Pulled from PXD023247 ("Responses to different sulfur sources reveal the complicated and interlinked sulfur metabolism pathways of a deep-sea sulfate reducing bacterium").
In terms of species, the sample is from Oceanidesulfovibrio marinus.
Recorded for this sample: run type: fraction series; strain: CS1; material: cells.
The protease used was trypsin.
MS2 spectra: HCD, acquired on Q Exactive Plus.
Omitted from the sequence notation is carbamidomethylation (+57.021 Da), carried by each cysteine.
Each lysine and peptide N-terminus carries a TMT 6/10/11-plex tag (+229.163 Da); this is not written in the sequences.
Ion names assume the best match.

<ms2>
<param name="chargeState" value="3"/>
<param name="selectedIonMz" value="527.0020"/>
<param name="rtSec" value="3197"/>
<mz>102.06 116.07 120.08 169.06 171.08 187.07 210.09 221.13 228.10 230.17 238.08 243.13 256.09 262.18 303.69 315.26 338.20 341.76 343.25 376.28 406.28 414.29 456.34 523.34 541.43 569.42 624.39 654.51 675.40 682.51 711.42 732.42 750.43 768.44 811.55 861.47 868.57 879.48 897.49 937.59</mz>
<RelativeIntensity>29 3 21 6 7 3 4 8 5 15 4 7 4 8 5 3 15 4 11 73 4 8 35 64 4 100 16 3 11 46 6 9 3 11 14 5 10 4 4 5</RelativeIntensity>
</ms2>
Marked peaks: 376.28 -> y1, 523.34 -> y2, 262.18 -> y2^2, 624.39 -> y3, 711.42 -> y4, 768.44 -> y5, 897.49 -> y6, 343.25 -> b1, 456.34 -> b2, 569.42 -> b3, 682.51 -> b4, 811.55 -> b5, 868.57 -> b6, 303.69 -> y3-H2O^2, 750.43 -> y5-H2O, 879.48 -> y6-H2O, 937.59 -> b7-H2O, 315.26 -> a1, 541.43 -> a3, 654.51 -> a4, 169.06 -> int(EG-H2O), 187.07 -> int(EG), 243.13 -> int(IE), 102.06 -> imm(E), 120.08 -> imm(F), 230.17 -> intact tag
Peptide: LLLIEGSTFK
Chance of being right: 99%
Chemical formula: C69[13C]8H129N13[15N]2O19 | Calculated monoisotopic mass: 1577.9798 Da | Mass error: +2.7 ppm | Matched intensity: 85% | Bonds covered: 9 of 9 | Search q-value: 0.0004 | Order not shown by the fragments: none